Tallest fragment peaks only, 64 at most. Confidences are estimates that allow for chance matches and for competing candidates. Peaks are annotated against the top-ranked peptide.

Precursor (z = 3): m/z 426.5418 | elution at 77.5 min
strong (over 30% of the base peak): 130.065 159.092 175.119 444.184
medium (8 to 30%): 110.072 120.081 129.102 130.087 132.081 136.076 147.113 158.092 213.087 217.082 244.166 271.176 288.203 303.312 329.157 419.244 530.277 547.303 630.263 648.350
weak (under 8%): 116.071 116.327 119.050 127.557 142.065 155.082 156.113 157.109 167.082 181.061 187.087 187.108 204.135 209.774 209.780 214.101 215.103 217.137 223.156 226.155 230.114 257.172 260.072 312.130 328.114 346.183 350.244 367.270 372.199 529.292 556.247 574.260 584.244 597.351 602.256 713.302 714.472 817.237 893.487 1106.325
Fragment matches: 157.109 = y1-H2O, 158.092 = y1-NH3, 159.092 = W immonium, 175.119 = y1, 230.114 = internal TQ, 271.176 = y2-NH3, 288.203 = y2, 312.130 = b3-NH3, 329.157 = b3, 419.244 = y3, 444.184 = b4, 529.292 = y4-H2O, 530.277 = y4-NH3, 547.303 = y4, 630.263 = b5, 648.350 = y5, 713.302 = b6-H2O
Interpretation: RGDDWTQMLR
Est. probability: 0.99
Chemical formula: C53H84N18O17S
Calculated monoisotopic mass: 1276.5983 Da
Precursor error: +4.2 ppm
Bond coverage: 7 of 9
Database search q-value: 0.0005
Source protein: Threonine synthase-like 2 (Thnsl2, Q80W22)
Species: Mus musculus
Stretches of unproven order: R1-D3

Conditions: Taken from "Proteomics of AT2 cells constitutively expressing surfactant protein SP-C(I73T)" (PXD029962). The sample derives from Mus musculus. Sample details: strain: C57BL/6J; material: isolated lung alveolar type 2 cells; genotype: Sftpc I73T knock-in (I73T/CreERT). Digestion of the proteins employed trypsin. Instrument used: Q Exactive HF. Fragmentation used: HCD.